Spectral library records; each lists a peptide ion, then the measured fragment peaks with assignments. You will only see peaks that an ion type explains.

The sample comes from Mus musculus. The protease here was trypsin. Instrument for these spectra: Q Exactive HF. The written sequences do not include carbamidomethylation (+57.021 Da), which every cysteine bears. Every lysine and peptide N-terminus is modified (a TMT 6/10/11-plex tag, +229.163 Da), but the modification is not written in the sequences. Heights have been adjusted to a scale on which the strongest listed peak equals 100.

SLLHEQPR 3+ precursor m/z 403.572
110.072 (100) [immonium H]
112.087 (6) [immonium R-NH3]
158.093 (9) [y1-NH3]
175.119 (22) [y1]
230.171 (48) [cleaved tag]
255.146 (23) [y2-NH3]
267.109 (4) [int HE]
272.172 (13) [y2]
289.208 (8) [a1]
317.203 (37) [b1]
333.670 (5) [y5++]
383.204 (5) [y3-NH3]
400.231 (10) [y3]
412.277 (4) [b2-H2O]
430.287 (44) [b2]
511.264 (4) [y4-H2O]
515.376 (8) [a3]
529.274 (25) [y4]
543.372 (29) [b3]
666.333 (10) [y5]
Estimated confidence: firm

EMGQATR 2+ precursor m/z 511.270
101.072 (21) [immonium Q]
112.088 (26) [immonium R-NH3]
158.093 (47) [y1-NH3]
175.119 (100) [y1]
230.171 (79) [cleaved tag]
259.140 (11) [y2-NH3]
317.128 (11) [int MGQ]
330.177 (9) [y3-NH3]
331.218 (16) [a1]
359.214 (36) [b1]
490.253 (17) [b2]
547.277 (29) [b3]
647.340 (19) [a4]
663.326 (30) [y6]
675.335 (60) [b4]
746.370 (20) [b5]
Estimated confidence: firm

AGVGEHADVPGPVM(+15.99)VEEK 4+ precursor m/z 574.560
102.056 (3) [immonium E]
110.072 (21) [immonium H]
155.082 (9) [int PG]
230.171 (41) [cleaved tag]
252.134 (4) [int PGP]
351.202 (3) [int VPGP]
376.276 (31) [y1]
390.714 (22) [b6++]
426.232 (10) [b7++]
457.298 (4) [b3]
474.740 (4) [b8-H2O++]
483.747 (100) [b8++]
487.307 (4) [y2-H2O]
505.319 (25) [y2]
514.319 (5) [b4]
533.281 (44) [b9++]
581.808 (4) [b10++]
610.318 (27) [b11++]
615.368 (5) [a5]
616.352 (7) [y3-H2O]
634.363 (22) [y3]
643.362 (23) [b5]
733.431 (15) [y4]
780.422 (5) [b6]
816.469 (8) [y5-CH4SO]
966.487 (19) [b8]
1065.552 (7) [b9]
Estimated confidence: firm

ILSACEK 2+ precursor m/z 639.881
133.043 (1) [immonium C(cam)]
230.170 (100) [cleaved tag]
315.260 (26) [a1]
343.255 (32) [b1]
376.276 (19) [y1]
428.343 (3) [a2]
456.339 (15) [b2]
487.309 (4) [y2-H2O]
505.320 (5) [y2]
515.377 (2) [a3]
543.371 (14) [b3]
586.413 (3) [a4]
596.398 (2) [b4-H2O]
614.411 (5) [b4]
665.350 (10) [y3]
736.388 (8) [y4]
746.444 (4) [a5]
774.437 (5) [b5]
823.418 (14) [y5]
903.482 (4) [b6]
936.504 (12) [y6]
Estimated confidence: firm